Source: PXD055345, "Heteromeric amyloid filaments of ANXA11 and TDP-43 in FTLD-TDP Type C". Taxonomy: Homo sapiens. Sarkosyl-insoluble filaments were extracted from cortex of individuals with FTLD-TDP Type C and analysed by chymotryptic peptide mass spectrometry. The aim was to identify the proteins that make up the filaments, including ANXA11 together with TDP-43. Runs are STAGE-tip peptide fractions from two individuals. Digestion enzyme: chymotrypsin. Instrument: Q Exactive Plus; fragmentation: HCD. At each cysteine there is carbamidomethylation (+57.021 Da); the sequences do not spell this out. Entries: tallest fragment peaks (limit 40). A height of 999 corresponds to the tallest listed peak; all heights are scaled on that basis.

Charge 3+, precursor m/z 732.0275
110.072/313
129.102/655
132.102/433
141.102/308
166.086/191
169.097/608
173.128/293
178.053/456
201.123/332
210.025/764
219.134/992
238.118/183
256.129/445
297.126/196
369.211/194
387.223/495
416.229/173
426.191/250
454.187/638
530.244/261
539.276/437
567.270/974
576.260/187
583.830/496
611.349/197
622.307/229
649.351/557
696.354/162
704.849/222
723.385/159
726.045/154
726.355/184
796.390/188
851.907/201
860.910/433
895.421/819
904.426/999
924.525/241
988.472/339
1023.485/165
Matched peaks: y1 +L 132.102 | y2 +S 219.134 | y4 +PA 387.223 | b2 +IS 201.123 | b16(2+) 796.390 | b17(2+) +E 860.910 | b18(2+) +S 904.426 | b20(2+) +PA 988.472 | y4-H2O 369.211 | b17-H2O(2+) 851.907 | b18-H2O(2+) 895.421 | a2 173.128 | precursor-NH3(3+) 726.355 | internal SPA-H2O 238.118 | internal SPA 256.129
Candidate: ISGPIRKSTSMDSGSSESPASL (probable, 90%)
Formula: C89H152N26O36S
Calculated monoisotopic mass: 2193.0583 Da
Precursor mass error: +1.1 ppm
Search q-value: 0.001
Observed mass: 2193.061 Da
Order taken from the database: I1-S2, G3-S16, P19-A20